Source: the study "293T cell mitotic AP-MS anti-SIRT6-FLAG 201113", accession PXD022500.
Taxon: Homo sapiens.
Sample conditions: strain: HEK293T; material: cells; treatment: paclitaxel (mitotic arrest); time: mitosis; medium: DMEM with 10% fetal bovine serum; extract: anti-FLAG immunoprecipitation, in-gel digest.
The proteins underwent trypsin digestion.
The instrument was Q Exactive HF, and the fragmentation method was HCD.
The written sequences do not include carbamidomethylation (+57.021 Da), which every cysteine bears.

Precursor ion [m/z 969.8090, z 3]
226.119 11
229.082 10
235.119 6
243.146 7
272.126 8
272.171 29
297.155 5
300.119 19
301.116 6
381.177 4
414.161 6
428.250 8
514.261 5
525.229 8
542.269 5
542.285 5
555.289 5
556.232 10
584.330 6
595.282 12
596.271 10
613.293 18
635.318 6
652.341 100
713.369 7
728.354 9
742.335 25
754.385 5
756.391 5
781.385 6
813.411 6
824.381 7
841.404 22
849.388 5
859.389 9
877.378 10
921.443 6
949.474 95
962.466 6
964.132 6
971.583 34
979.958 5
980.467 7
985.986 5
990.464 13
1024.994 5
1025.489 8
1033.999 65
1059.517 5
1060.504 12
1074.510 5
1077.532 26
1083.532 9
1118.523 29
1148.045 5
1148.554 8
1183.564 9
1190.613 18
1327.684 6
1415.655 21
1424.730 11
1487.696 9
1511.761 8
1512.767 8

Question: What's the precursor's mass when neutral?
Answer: Using (m/z − 1.00728) × 3, the mass is 2906.405 Da.

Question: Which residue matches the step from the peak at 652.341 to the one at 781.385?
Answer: Subtraction gives 129.044, which matches the residue mass of glutamate (E) (129.043).

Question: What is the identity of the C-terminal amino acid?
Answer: R, that is, arginine.

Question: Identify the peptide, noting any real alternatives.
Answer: [Acetyl]-ADANKAEVPGATGGDSPHLQPAEPPGEPR
Conf.: 0.90
Other possibilities: none

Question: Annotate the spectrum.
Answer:
ion	m/z
y2	272.171
y5	555.289
y6	652.341
y7	781.385
y9	949.474
y10	1077.532
y11	1190.613
y12	1327.684
y13	1424.730
y14	1511.761
y18^2	921.443
y21^2	1033.999
y22^2	1083.532
y23^2	1148.045
y24^2	1183.564
b2	229.082
b3	300.119
b4	414.161
b6	613.293
b7	742.335
b8	841.404
b18^2	859.389
b20^2	979.958
y6-NH3	635.318
y10-H2O	1059.517
y10-NH3	1060.504
y21-H2O^2	1024.994
y21-NH3^2	1025.489
b5-NH3	525.229
b6-H2O	595.282
b6-NH3	596.271
b8-NH3	824.381
a3	272.126
a8	813.411
parent-NH3^3	964.132
internal QP	226.119
internal PH	235.119
internal NK	243.146
internal QPA	297.155
internal DAN	301.116
internal EPPG	381.177
internal KAEV	428.250
b20^2 iso1	980.467
y23^2 iso1	1148.554
y14 iso1	1512.767

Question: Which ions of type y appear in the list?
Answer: y2, y5, y6, y7, y9, y10, y11, y12, y13, y14, y18, y21, y22, y23 and y24.

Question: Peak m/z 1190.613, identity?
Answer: The peak at m/z 1190.613 comes from y11, that is, the last 11 residues (LQPAEPPGEPR), charge 1+.

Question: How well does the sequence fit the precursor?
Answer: Theoretical m/z = 969.8004, thus error = +8.8 ppm.